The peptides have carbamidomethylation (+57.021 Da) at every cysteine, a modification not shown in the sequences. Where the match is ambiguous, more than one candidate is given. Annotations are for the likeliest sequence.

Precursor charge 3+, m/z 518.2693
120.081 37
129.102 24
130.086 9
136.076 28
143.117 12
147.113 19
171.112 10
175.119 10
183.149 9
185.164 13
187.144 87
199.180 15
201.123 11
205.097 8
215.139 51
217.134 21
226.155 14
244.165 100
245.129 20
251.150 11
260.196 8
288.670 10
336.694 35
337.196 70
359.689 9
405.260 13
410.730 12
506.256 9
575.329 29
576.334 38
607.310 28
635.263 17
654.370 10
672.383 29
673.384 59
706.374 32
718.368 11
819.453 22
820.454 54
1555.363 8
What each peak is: 244.165 is y2 | 120.081 is imm F | 706.374 is y6 | 136.076 is imm Y | 607.310 is y5 | 129.102 is y1-H2O | 819.453 is y7 | 147.113 is y1 | 635.263 is b6 | 226.155 is y2-H2O | 143.117 is a2 | 718.368 is y13-H2O 2+ | 171.112 is b2 | 506.256 is y4 | 130.086 is y1-NH3
Peptide: VAEDYGVIVTFDPK, secure, 99%
Mods: none
Molecular formula: C72H109N15O23
Backbone bonds with an ion: 8 of 13
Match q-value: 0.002
Protein: Glutamine synthetase (PSYICH_LOCUS2371, A0A9P0G9M5)
Protein positions: 233-246
Taxon: Psylliodes chrysocephalus

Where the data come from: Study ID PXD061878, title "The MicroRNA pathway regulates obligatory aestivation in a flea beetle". Derived from Psylliodes chrysocephalus. Proteolysis: trypsin. Note that the data were acquired on Q Exactive with HCD fragmentation.